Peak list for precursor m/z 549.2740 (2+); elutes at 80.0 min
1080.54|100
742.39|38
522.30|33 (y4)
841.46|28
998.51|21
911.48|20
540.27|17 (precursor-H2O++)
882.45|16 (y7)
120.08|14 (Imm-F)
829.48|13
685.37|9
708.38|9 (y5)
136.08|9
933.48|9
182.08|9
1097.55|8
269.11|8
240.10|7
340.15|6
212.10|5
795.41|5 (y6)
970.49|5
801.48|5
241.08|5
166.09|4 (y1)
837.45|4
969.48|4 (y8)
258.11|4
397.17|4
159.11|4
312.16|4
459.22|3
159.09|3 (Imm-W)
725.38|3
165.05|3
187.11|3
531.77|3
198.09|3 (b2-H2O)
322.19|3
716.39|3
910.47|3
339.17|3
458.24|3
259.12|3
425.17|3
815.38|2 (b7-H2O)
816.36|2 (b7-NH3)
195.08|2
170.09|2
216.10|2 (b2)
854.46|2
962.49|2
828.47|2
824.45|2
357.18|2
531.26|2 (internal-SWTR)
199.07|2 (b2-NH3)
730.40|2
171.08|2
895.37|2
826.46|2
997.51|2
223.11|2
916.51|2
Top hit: QSSSWTRVF
Estimated confidence: firm, 99%
Modified residues: none
Theoretical neutral mass: 1096.5302 Da
Error: +3.0 ppm
Explained intensity: 24%
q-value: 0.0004
Source protein: Bcl2-associated agonist of cell death (BAD, Q92934)
Position in protein: 143-151
Organism: Homo sapiens
Residues the ladder does not order: T6-V8
Probably mixed in: QEVGYSIRF (2+), giving b2 258.11, y2 322.19, b3 357.18, y5 685.37, y6 742.39, y7 841.46, b8 933.48

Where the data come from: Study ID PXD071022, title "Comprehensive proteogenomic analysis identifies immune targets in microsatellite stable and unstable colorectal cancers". The sample under study is from Homo sapiens. Sample conditions: material: primary tumor tissue (colon); clinical group: colorectal signet ring cell carcinoma; extract: HLA class I peptides (W6/32 immunoprecipitation). Enzyme field: none; sample not digested. Instrument used: Orbitrap Ascend.